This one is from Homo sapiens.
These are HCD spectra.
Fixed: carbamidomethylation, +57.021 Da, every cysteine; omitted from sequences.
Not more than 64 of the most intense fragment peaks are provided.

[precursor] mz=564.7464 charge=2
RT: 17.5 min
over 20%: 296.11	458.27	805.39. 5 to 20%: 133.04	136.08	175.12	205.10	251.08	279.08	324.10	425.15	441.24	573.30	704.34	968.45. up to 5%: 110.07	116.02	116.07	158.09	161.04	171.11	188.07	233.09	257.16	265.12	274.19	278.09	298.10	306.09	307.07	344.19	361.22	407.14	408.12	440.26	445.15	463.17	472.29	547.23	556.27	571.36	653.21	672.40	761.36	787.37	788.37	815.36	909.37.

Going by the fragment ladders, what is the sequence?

A precursor at m/z 564.7464 with charge 2+ means a neutral mass of 1127.478 Da.

y series from the C-terminal end, starting value H2O + H+ (19.018):
y1 175.12: +156.10 = R
y2 274.19: +99.07 = V
y3 361.22: +87.03 = S
y4 458.27: +97.05 = P
y5 573.30: +115.03 = D
y6 704.34: +131.04 = M
y7 805.39: +101.05 = T
y8 968.45: +163.06 = Y
From the last y ion to the whole peptide (MH+): 160.04 = C(+57.02)

From a start of one proton (1.007), the b ions read from the N-terminal end:
b2 324.10: +323.09 = a mass that would fit C(+57.02) + Y
b3 425.15: +101.05 = T

The peptide in the match is CYTMDPSVR, at 1127.474 Da by calculation.

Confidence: 99%
What each peak is: {"a1": 133.04, "immonium Y": 136.08, "y1-NH3": 158.09, "y1": 175.12, "y2-NH3": 257.16, "YT internal": 265.12, "y2": 274.19, "a2": 296.11, "b2-H2O": 306.09, "b2": 324.10, "y3-NH3": 344.19, "y3": 361.22, "b3-H2O": 407.14, "b3": 425.15, "y4-H2O": 440.26, "y4-NH3": 441.24, "y4": 458.27, "y5-NH3": 556.27, "y5": 573.30, "b5-H2O": 653.21, "y6": 704.34, "y7-H2O": 787.37, "y7-NH3": 788.37, "y7": 805.39, "y8": 968.45}